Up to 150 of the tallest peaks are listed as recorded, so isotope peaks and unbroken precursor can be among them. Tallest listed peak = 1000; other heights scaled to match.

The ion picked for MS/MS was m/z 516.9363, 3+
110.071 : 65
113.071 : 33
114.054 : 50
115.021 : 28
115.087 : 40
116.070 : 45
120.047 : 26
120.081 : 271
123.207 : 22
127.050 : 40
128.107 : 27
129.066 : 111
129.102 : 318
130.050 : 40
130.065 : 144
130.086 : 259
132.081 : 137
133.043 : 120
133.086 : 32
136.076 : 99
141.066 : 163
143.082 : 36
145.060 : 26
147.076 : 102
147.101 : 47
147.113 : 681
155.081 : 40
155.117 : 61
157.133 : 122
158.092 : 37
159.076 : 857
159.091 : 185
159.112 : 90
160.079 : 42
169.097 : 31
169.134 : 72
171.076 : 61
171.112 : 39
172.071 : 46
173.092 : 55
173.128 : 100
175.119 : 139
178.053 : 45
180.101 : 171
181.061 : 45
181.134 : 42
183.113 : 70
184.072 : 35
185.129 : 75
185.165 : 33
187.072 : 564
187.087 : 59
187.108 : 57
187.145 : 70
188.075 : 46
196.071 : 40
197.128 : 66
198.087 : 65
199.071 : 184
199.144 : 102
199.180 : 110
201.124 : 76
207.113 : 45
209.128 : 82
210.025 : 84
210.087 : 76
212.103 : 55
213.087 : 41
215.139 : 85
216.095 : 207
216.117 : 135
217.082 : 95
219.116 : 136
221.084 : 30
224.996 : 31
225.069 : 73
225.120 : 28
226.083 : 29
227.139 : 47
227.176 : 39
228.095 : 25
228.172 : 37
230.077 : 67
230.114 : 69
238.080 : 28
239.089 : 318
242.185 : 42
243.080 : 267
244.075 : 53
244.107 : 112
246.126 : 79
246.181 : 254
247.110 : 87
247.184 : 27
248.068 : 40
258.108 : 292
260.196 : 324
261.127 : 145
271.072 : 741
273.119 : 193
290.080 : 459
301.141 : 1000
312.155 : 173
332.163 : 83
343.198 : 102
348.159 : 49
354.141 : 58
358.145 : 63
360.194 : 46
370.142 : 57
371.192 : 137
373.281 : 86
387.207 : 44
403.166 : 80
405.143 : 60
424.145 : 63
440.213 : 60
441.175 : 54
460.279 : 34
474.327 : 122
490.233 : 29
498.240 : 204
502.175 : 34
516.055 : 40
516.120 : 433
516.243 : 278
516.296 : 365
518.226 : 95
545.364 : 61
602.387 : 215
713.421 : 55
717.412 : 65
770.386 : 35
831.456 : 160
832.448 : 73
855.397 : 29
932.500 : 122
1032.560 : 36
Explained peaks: y_1-H2O (129.102); y_1-NH3 (130.086); y_1 (147.113); a_2 (159.076); a_2 isotope (160.079); b_2 (187.072); y_3++ (187.145); a_3 (230.114); y_2-H2O (242.185); b_3 (258.108); y_2 (260.196); internal ALM(ox) (332.163); a_4 (343.198); internal M(ox)VT (348.159); internal LM(ox)V (360.194); b_4 (371.192); y_3 (373.281); y_4 (474.327); y_5 (545.364); y_6 (602.387); y_7 (717.412); y_8 (831.456); y_9 (932.500)
Ranked matches:
- DAALM(ox)VTNDGATILK [99%]
Calculated mass: 1547.7865 Da; Precursor error: +0.4 ppm; Intensity explained: 29%; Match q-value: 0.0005; Taxon: Mus musculus; Order not fixed by the main ion series: D1-A2, M5-V6

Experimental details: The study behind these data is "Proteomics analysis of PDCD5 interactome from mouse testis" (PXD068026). Source species: Mus musculus. Conditions of this sample: material: testis; genotype: wild type; extract: PDCD5 immunoprecipitate. The protease here was trypsin. Instrument for these spectra: Q Exactive Plus. Peaks come from MaxQuant's processed lists, in which most multiply charged fragments are given as 1+.